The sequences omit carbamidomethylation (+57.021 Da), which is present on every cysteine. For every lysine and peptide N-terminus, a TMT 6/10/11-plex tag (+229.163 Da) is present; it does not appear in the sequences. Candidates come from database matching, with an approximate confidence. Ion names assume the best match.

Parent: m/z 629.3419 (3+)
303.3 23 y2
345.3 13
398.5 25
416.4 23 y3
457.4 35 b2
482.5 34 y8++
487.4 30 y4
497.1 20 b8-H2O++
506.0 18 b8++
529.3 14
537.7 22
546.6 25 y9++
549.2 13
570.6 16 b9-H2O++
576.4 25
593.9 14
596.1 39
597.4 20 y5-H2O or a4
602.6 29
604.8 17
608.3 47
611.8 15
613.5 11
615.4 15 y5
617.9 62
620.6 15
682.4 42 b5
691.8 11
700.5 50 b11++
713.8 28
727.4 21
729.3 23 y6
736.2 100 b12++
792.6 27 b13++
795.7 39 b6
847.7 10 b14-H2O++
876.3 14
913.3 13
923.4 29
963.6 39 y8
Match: NIPAGLQSM(+15.99)NQALQR, confident, 99%
Modified residues: oxidation on M9
Error: -0.2 ppm
Matched intensity: 55%
Bond coverage: 10 of 14
Protein's organism: Homo sapiens
Neutral mass: 1885.004 Da
Stretches of unproven order: N1-I2, P3-G5, Q14-R15

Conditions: The sample was obtained from Homo sapiens. Proteins were proteolysed with trypsin. Instrument used: Orbitrap Fusion. Fragmentation used: CID. Expect fragment mass errors of up to 0.5 m/z.